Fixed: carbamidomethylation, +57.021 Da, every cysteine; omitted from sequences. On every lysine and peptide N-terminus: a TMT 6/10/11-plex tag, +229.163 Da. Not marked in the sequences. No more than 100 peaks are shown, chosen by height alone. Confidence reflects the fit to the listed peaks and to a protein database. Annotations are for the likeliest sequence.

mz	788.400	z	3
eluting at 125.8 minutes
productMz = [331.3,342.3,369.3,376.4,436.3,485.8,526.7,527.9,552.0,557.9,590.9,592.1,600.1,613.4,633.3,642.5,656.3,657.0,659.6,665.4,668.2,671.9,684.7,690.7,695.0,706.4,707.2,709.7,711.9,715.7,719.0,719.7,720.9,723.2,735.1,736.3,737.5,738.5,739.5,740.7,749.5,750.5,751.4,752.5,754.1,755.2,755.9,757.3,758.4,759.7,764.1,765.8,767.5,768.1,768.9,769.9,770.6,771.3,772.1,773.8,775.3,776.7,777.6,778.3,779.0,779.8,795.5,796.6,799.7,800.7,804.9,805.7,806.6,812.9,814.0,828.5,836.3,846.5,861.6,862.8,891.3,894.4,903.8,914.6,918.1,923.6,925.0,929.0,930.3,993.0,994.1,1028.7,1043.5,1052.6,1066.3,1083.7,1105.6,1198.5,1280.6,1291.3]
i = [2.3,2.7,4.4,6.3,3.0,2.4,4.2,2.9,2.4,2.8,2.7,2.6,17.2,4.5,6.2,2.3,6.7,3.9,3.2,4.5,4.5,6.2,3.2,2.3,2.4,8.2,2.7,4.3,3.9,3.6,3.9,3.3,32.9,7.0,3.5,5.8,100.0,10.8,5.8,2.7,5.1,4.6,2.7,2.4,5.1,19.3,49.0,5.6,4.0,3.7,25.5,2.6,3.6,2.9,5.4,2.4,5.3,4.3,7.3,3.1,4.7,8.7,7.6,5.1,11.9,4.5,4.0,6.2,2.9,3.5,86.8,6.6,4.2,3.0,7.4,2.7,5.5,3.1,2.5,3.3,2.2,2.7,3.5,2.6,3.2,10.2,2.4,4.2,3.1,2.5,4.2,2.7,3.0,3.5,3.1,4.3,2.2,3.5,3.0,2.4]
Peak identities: y1 376.4; y4 737.5; y6 923.6; y7 1052.6; b6 1083.7; b7^2 600.1; b9^2 720.9; b10^2 764.1; b9-H3PO4^2 671.9; b11-H2O^2 804.9; precursor-H3PO4^3 755.9; y4+i 738.5
Ranked matches:
1) RHS(+79.97)S(+79.97)LIDIESVPTYK 99%
Intensity explained: 49%; Backbone bonds with an ion: 7 of 14; Protein match: RAS guanyl-releasing protein 2 (Rasgrp2, Q9QUG9); Residues: 114-128; Protein's organism: Mus musculus; Measured neutral mass: 2362.178 Da

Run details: Sampled organism(s): Mus musculus. The sample: material: striatum; treatment: L-DOPA; extract: phosphopeptide enrichment (Fe-NTA). Proteolytic enzyme: trypsin. Spectra were acquired by CID fragmentation; the instrument was Orbitrap Fusion. Fragment masses are of low resolution, good to about 0.5 m/z.